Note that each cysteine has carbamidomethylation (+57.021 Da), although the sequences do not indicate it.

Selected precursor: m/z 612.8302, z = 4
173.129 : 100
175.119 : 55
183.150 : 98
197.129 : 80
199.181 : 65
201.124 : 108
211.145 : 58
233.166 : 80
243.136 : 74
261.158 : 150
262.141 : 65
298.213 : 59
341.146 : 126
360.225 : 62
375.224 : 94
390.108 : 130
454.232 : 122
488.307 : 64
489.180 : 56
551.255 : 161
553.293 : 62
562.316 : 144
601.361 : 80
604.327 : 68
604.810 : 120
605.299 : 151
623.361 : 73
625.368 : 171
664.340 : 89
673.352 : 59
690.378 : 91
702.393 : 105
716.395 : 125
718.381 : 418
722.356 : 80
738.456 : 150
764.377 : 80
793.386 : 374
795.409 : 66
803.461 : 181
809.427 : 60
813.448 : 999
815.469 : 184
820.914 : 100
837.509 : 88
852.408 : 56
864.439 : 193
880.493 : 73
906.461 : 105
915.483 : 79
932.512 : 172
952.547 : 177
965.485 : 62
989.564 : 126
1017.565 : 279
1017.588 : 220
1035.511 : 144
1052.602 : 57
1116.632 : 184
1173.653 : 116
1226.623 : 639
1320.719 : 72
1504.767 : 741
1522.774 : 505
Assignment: NARPLALSGHVGFDSLPDQLVNK (0.99)
Mods: none | Elemental formula: C108H174N32O33 | Calculated mass: 2447.2921 Da | Bond coverage: 13 of 22 | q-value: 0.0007 | Observed mass: 2447.292 Da
Annotated peaks: y2 +NK = 261.158 | y3 +V = 360.225 | y5 +QL = 601.361 | y6 +D = 716.395 | y7 +P = 813.448 | b6 = 623.361 | b9 +LSG = 880.493 | b10 +H = 1017.565 | b11 +V = 1116.632 | b12 +G = 1173.653 | b13 +F = 1320.719 | b14^2+ +D = 718.381 | b15 +S = 1522.774 | b15-18 = 1504.767 | b16-18^2+ = 809.427 | b18-18^2+ = 915.483 | a10 = 989.564 | LS-28 internal = 173.129 | PL-28 internal = 183.150 | LS internal = 201.124 | PL internal = 211.145 | LAL internal = 298.213 | PDQ internal = 341.146 | LPDQ internal = 454.232

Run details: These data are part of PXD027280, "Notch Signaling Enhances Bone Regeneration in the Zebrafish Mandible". The origin of the sample is Danio rerio. Sample details: material: regenerating mandible tissue. Peptides were generated by digestion with trypsin. The peptides were measured on Q Exactive HF. Charge deconvolution was applied to those fragments whose charge was readable.